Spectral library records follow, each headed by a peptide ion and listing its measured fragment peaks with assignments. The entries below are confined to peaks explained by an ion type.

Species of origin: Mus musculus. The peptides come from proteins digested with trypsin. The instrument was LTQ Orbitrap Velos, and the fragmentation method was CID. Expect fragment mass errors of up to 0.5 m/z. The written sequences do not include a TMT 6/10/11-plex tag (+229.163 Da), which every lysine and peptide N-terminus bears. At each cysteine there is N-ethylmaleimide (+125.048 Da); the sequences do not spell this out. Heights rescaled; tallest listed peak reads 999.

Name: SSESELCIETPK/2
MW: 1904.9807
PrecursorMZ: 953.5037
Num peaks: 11
376.26 409 y1 or a2
473.33 999 y2
474.32 435 y2 isotope
574.44 292 y3
749.42 372 b5
862.50 330 b6
1044.37 335 y6
1090.46 294 b7
1332.59 548 b9
1416.67 291 b10-NH3
1433.66 440 b10
Conf.: 99%